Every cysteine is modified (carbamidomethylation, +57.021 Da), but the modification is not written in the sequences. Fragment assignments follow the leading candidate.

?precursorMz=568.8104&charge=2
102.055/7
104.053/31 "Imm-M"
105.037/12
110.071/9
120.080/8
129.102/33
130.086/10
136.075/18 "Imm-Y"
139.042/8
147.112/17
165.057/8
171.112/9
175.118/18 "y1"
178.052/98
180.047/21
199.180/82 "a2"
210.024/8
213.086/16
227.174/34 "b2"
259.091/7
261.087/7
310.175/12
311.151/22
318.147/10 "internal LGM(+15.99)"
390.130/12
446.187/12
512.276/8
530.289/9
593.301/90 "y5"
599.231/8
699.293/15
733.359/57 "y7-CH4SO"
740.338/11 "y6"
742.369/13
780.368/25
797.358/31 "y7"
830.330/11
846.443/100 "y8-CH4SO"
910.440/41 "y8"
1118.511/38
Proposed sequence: LILGM(+15.99)PTYGR
Chance of being right: 99%
Mods: oxidation on M5 | Formula: C51H85N13O14S | Precursor error: +0.2 ppm | Bonds covered: 5 of 9 | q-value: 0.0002 | From protein: Chitotriosidase-1 (CHIT1, Q13231) | Position in protein: 260-269 | Measured neutral mass: 1135.606 Da | Residues whose order the peaks leave open: P6-G9

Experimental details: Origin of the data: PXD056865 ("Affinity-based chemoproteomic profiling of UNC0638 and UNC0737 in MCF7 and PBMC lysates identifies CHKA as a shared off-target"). The biological material was derived from Homo sapiens. Recorded for this sample: strain: peripheral blood mononuclear cells; material: whole cell lysate; extract: affinity pull-down on immobilised UNC0965 (biotinylated UNC0638). Proteolysis: trypsin. The data come from Q Exactive. The peak lists were processed by MaxQuant, which moves fragments of known charge to their 1+ m/z.